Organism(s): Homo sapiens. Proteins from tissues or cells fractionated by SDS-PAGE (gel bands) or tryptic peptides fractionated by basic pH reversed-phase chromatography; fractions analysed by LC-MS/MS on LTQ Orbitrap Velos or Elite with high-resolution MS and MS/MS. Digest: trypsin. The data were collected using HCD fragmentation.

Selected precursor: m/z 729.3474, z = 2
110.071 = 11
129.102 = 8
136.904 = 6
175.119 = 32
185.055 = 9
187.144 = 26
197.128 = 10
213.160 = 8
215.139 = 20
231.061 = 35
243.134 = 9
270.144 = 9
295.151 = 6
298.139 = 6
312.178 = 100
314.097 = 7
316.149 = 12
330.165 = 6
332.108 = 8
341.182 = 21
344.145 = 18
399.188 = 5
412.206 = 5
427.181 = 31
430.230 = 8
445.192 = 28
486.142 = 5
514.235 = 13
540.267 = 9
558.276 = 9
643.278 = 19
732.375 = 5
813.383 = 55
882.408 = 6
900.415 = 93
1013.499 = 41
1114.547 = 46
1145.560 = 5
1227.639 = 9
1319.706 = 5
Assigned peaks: [(312.178, "y(2)"), (900.415, "y(8)"), (813.383, "y(7)"), (1114.547, "y(10)"), (1013.499, "y(9)"), (231.061, "b(2)"), (175.119, "y(1)"), (427.181, "b(4)-18"), (445.192, "b(4)"), (187.144, "internal-IT-28"), (215.139, "internal-IT"), (643.278, "y(5)"), (344.145, "b(3)"), (514.235, "y(4)"), (316.149, "a(3)"), (110.071, "immonium H"), (197.128, "internal-IT-18"), (540.267, "b(5)-18"), (1227.639, "y(11)"), (558.276, "b(5)"), (243.134, "internal-LE"), (332.108, "internal-ESD"), (314.097, "internal-ESD-18"), (295.151, "y(2)-17"), (330.165, "internal-DIT"), (882.408, "y(8)-18")]
Possible identities:
1. N(deam)DITLSGLESDHR | confident
Modified residues: deamidation on N1 | Formula: C59H96N18O25 | Mass error: +0.6 ppm | Bond coverage: 9 of 12 | Neutral mass: 1456.680 Da | Stretches of unproven order: N1-D2, G7-L8, S10-D11